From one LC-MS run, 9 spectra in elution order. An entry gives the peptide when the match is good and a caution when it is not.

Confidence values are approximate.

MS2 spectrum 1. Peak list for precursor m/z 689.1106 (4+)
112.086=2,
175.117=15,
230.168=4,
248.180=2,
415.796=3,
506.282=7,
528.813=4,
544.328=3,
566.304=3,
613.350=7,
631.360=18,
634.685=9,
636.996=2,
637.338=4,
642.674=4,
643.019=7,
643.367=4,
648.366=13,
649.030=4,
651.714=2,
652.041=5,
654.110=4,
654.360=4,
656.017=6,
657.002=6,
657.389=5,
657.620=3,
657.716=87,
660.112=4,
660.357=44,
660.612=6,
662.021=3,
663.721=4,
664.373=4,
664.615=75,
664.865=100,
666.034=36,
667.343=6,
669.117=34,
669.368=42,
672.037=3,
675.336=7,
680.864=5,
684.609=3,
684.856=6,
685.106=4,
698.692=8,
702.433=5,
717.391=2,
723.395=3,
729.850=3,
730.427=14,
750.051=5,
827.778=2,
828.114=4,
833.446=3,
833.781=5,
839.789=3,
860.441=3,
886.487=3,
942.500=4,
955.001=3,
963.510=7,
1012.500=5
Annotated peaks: 664.865: precursor-H3PO4^4+i | 664.615: precursor-H3PO4^4 | 660.357: y6 | 631.360: b5 | 175.117: y1 | 730.427: b6 | 648.366: b12^2 | 698.692: b19^3 | 963.510: y19-H3PO4^2 | 613.350: b5-H2O | 675.336: y19^3 | 506.282: y4 | 684.856: precursor-NH3^4 | 680.864: y13-H3PO4^2 | 750.051: b21^3 | 702.433: a6 | 1012.500: y19^2 | 685.106: precursor-NH3^4+i | 230.168: tag ion | 684.609: precursor-H2O^4 | 544.328: b4 | 729.850: y13^2 | 860.441: b24^3 | 566.304: internal-PGPTGR | 112.086: imm. R-NH3
Putative IDs:
1) [+229.1629]-GGLSSVPGPTGRPPPPSRS[+79.9663]PGPPHR | 0.85
2) [+229.1629]-GGLSSVPGPTGRPPPPS[+79.9663]RSPGPPHR | 0.05
These differ only in where the modification sits.
Species: Danio rerio

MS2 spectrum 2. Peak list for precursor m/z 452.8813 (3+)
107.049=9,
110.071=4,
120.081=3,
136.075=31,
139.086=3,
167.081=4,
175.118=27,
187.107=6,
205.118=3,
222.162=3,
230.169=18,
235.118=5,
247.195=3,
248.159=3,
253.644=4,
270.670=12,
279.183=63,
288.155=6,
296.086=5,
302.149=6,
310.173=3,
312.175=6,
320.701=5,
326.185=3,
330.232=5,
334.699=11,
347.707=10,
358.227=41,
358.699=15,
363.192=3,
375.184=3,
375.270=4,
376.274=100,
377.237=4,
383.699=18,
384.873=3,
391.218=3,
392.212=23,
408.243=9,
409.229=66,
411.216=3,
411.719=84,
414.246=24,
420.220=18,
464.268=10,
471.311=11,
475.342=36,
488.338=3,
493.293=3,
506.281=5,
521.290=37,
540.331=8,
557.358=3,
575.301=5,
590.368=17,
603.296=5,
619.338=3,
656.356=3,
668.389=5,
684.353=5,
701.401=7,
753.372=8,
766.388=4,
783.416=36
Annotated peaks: 409.229: y3 | 521.290: b3 | 136.075: imm. Y | 175.118: y1 | 230.169: tag ion | 420.220: precursor-H3PO4^3 | 464.268: b2 | 753.372: b5-H3PO4 | 312.175: y2 | 288.155: y5-H3PO4^2 | 684.353: b4 | 506.281: y4 | 575.301: y5-H3PO4 | 377.237: b1 | 253.644: y4^2 | 110.071: imm. H | 656.356: a4 | 493.293: a3 | 391.218: y3-H2O | 120.081: imm. F | 205.118: y3^2
Putative IDs:
1) [+229.1629]-FSGYS[+79.9663]PPHR | 0.99
Species: Danio rerio

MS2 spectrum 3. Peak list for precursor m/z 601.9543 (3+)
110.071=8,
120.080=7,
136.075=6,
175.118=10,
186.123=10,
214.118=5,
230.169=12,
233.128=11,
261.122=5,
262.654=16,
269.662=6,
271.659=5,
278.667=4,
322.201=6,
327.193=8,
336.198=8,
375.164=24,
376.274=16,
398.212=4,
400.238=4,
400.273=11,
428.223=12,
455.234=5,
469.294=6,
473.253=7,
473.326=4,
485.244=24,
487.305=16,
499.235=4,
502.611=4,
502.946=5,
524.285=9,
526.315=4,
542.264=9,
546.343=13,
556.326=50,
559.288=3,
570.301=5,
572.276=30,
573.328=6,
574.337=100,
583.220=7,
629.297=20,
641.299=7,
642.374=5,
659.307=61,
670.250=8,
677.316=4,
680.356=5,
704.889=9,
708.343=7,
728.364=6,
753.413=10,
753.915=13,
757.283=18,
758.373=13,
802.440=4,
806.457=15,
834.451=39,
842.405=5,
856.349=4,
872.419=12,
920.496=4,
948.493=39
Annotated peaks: 574.337: b4 | 659.307: y7-H3PO4 | 556.326: b4-H2O | 948.493: b7 | 834.451: b6 | 572.276: y6-H3PO4 | 375.164: internal-PYN | 485.244: y5-H3PO4 | 757.283: y7 | 487.305: b3 | 806.457: a6 | 546.343: a4 | 758.373: y8-H3PO4 | 872.419: y9-H3PO4 | 230.169: tag ion | 428.223: y4-H3PO4 | 400.273: b2 | 233.128: internal-PY-CO | 186.123: internal-NV-CO | 175.118: y1 | 670.250: y6 | 583.220: y5 | 469.294: b3-H2O | 136.075: imm. Y | 261.122: internal-PY | 214.118: internal-NV | 920.496: a7 | 856.349: y8
Putative IDs:
1) [+229.1629]-GISSPYNVSSGPS[+79.9663]SR | 0.50
2) [+229.1629]-GISSPYNVSSGPSS[+79.9663]R | 0.50
These differ only in where the modification sits.
Species: Danio rerio

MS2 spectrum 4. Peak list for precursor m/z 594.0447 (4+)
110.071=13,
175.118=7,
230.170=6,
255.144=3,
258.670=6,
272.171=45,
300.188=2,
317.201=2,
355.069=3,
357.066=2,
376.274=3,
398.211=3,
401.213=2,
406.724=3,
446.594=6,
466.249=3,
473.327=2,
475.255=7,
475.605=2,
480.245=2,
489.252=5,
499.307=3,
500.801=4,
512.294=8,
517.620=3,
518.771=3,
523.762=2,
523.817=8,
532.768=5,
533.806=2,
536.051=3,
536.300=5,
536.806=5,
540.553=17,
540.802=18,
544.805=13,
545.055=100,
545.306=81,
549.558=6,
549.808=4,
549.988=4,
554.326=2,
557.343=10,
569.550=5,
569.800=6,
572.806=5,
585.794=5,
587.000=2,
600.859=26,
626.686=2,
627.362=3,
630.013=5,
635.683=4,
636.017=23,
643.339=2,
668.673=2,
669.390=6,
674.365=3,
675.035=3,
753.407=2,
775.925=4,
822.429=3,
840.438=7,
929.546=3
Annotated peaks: 272.171: y2 | 600.859: y8^2 | 110.071: imm. H | 557.343: y7^2 | 175.118: y1 | 446.594: y9^3 | 669.390: y9^2 | 230.170: tag ion | 569.800: precursor-H3PO4^4+i | 569.550: precursor-H3PO4^4 | 775.925: y12-H3PO4^2 | 500.801: y6^2 | 627.362: b4-H3PO4 | 255.144: y2-NH3 | 499.307: b3-H3PO4 | 643.339: y5 | 475.605: y10^3 | 401.213: y3 | 317.201: b1
Putative IDs:
1) [+229.1629]-SIS[+79.9663]QGS[+79.9663]SHSLK[+229.1629]LEEPR | 0.45
2) [+229.1629]-SIS[+79.9663]QGSS[+79.9663]HSLK[+229.1629]LEEPR | 0.45
These differ only in where the modification sits.
Species: Danio rerio

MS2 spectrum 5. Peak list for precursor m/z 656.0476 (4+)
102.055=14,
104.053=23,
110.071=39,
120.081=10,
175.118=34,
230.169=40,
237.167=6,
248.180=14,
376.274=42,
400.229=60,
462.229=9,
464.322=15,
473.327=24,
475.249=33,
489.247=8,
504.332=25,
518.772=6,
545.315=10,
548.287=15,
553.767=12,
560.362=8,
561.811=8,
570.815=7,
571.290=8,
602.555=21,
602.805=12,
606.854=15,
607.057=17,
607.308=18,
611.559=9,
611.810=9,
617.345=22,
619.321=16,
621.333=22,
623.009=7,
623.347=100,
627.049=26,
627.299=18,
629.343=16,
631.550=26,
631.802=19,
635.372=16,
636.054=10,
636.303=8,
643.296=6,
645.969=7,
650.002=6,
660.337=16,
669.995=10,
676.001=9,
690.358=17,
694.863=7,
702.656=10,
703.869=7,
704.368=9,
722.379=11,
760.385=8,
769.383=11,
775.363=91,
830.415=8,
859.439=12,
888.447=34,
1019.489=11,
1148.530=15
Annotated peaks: 775.363: b5 | 400.229: y3 | 230.169: tag ion | 110.071: imm. H | 175.118: y1 | 888.447: b6 | 631.550: precursor-H3PO4^4 | 104.053: imm. M | 631.802: precursor-H3PO4^4+i | 660.337: b4 | 548.287: b10^3 | 1148.530: b8 | 102.055: imm. E | 1019.489: b7 | 545.315: b3 | 643.296: b9^2
Putative IDs:
1) [+229.1629]-SIDDDIMEHK[+229.1629]SGSS[+79.9663]T[+79.9663]PQR | 0.25
2) [+229.1629]-SIDDDIMEHK[+229.1629]SGS[+79.9663]ST[+79.9663]PQR | 0.25
3) [+229.1629]-SIDDDIMEHK[+229.1629]S[+79.9663]GSST[+79.9663]PQR | 0.20
4) [+229.1629]-SIDDDIMEHK[+229.1629]SGS[+79.9663]S[+79.9663]TPQR | 0.10
These differ only in where the modification sits.

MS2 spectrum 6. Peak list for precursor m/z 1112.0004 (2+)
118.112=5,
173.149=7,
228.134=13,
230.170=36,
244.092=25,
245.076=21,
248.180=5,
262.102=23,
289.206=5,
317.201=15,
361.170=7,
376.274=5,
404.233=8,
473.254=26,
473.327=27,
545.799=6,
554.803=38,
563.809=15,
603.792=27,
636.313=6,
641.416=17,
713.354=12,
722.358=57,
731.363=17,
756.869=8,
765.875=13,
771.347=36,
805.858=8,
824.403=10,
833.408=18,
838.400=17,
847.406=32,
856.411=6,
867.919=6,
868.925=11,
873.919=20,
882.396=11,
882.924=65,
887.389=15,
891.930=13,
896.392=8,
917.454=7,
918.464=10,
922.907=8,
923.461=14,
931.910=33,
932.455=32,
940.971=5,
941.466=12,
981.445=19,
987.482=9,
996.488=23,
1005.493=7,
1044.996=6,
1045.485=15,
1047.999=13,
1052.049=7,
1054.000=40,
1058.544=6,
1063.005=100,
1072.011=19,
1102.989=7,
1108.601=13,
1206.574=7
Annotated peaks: 1063.005: precursor-H3PO4^2 | 882.924: b12-H3PO4^2 | 722.358: b9-H3PO4^2 | 230.170: tag ion | 771.347: b9^2 | 931.910: b12^2 | 932.455: b13-H3PO4^2 | 847.406: b11-H3PO4^2 | 473.254: b3-H3PO4 | 244.092: y2-H2O | 996.488: b14-H3PO4^2 | 262.102: y2 | 245.076: y2-NH3 | 981.445: b13^2 | 317.201: b1 | 1045.485: b14^2 | 887.389: b11-H2O^2 | 228.134: internal-VQ | 765.875: b10-H3PO4^2 | 1108.601: b6-H3PO4 | 896.392: b11^2 | 404.233: b2 | 805.858: b10-H2O^2 | 922.907: b12-H2O^2 | 1206.574: b6 | 361.170: y3 | 1102.989: precursor-H2O^2 | 636.313: b4-H3PO4 | 289.206: a1
Putative IDs:
1) [+229.1629]-SSS[+79.9663]YK[+229.1629]DGYDSYAVQD | 0.95
Species: Danio rerio

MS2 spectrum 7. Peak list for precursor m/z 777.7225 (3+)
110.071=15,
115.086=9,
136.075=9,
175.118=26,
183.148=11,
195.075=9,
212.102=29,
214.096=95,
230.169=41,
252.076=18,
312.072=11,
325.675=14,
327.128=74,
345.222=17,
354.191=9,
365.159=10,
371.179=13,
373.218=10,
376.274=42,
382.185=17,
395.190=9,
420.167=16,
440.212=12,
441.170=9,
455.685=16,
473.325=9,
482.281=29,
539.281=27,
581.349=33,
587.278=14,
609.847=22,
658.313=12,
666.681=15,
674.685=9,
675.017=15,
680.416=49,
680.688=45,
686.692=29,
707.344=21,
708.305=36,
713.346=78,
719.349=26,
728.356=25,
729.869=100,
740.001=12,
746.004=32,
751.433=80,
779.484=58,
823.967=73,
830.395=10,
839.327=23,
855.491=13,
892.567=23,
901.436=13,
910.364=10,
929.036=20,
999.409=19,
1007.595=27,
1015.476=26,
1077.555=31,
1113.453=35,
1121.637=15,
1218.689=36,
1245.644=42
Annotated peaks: 327.128: internal-PND | 779.484: y7 | 680.416: y6 | 230.169: tag ion | 1218.689: y11 | 1113.453: b8 | 581.349: y5 | 482.281: y4 | 1007.595: y9 | 539.281: internal-PNDIV | 175.118: y1 | 1015.476: b8-H3PO4 | 839.327: b5-H2O | 892.567: y8 | 609.847: y11^2 | 999.409: b7 | 345.222: y3 | 110.071: imm. H | 1121.637: y10 | 587.278: b3-H3PO4 | 901.436: b7-H3PO4 | 440.212: internal-PNDI | 658.313: b4-H3PO4 | 910.364: b6-H2O | 830.395: b6-H3PO4 | 441.170: internal-NPND
Putative IDs:
1) [+229.1629]-QC[+57.0215]S[+79.9663]ATAANPNDIVVVHGLR | 0.98
Species: Danio rerio

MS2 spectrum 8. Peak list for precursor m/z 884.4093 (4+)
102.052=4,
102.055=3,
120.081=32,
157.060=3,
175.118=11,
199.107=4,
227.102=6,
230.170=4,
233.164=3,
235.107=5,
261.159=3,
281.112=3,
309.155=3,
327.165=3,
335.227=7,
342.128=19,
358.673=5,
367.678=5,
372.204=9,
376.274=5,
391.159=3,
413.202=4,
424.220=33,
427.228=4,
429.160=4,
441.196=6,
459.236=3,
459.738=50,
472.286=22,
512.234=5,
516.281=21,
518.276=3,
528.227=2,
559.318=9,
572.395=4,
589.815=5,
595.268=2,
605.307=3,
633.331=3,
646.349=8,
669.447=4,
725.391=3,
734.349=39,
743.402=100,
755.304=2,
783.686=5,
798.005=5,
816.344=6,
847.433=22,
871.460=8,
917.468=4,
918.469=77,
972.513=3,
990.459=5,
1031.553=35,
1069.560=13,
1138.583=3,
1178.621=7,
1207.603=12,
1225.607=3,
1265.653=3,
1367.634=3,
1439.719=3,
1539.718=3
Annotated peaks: 743.402: y7 | 918.469: b7 | 734.349: b5 | 1031.553: b8 | 424.220: internal-PTQP | 120.081: imm. F | 472.286: y4 | 847.433: b6 | 342.128: internal-PED | 1069.560: y10 | 175.118: y1 | 559.318: y5 | 372.204: y7^2 | 871.460: y8 | 646.349: y6 | 1178.621: b9 | 227.102: internal-PE | 441.196: internal-PEDV | 512.234: internal-PEDVA | 235.107: internal-FS | 230.170: tag ion | 199.107: internal-PT | 427.228: y8-H2O^2 | 429.160: internal-SPED | 605.307: b4 | 102.055: imm. E | 309.155: internal-PTQ-H2O | 725.391: y7-H2O | 1265.653: b10 | 233.164: internal-IF-CO | 1225.607: y12-H3PO4 | 327.165: internal-PTQ | 261.159: internal-IF | 1439.719: b12 | 1138.583: y11-H3PO4 | 518.276: b3 | 972.513: y9
Putative IDs:
1) [+229.1629]-SNSSELAIFSSSPEDVATC[+57.0215]SS[+79.9663]PTQPSSPTVR | 0.85
2) [+229.1629]-SNSSELAIFSSSPEDVATC[+57.0215]S[+79.9663]SPTQPSSPTVR | 0.10
These differ only in where the modification sits.
Species: Danio rerio

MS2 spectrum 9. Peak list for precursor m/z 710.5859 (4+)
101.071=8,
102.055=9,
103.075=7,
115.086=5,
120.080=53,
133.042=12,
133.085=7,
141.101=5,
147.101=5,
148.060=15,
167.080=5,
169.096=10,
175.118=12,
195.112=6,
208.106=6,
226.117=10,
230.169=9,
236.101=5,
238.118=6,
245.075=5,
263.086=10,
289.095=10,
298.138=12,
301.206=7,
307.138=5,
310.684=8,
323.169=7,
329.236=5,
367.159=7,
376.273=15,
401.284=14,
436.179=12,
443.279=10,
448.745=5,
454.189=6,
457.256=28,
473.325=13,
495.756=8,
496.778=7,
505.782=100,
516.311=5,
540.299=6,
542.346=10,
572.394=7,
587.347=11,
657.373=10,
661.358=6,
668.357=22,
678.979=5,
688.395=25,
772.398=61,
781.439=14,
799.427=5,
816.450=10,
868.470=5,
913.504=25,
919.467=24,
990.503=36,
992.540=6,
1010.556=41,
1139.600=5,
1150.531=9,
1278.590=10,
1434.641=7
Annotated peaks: 505.782: y9^2 | 772.398: b5 | 120.080: imm. F | 1010.556: y9 | 990.503: b7 | 457.256: y8^2 | 913.504: y8 | 688.395: y6 | 919.467: b6 | 401.284: y3 | 298.138: internal-PAE | 133.042: imm. C(cam) | 175.118: y1 | 587.347: y5 | 226.117: internal-PQ | 542.346: b3 | 289.095: internal-C[+57.0215]Q | 169.096: internal-PA | 816.450: y7 | 657.373: b4 | 1278.590: b9 | 443.279: b2 | 1150.531: b8 | 102.055: imm. E | 230.169: tag ion | 101.071: imm. Q | 323.169: internal-PPQ | 496.778: y9-H2O^2 | 1434.641: b11-H3PO4 | 992.540: y9-H2O | 195.112: internal-PP | 329.236: b1 | 1139.600: y10 | 799.427: y7-NH3 | 516.311: y4 | 448.745: y8-NH3^2 | 141.101: internal-PA-CO
Putative IDs:
1) [+229.1629]-VNVDDFAC[+57.0215]QSS[+79.9663]PAEPPQTADLIR | 0.75
2) [+229.1629]-VNVDDFAC[+57.0215]QS[+79.9663]SPAEPPQTADLIR | 0.20
These differ only in where the modification sits.
Species: Danio rerio

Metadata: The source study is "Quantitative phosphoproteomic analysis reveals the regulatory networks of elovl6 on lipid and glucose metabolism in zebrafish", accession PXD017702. Sample species: Danio rerio. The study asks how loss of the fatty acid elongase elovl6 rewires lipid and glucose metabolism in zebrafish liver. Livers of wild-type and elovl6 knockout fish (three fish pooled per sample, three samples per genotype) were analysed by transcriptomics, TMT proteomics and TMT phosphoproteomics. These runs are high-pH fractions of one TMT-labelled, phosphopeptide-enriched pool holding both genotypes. Conditions of this sample: material: liver; extract: IMAC phosphopeptide enrichment; tmt mix: wild type and elovl6 knockout livers. Proteolysis: trypsin. Spectra from Q Exactive Plus, fragmentation method HCD.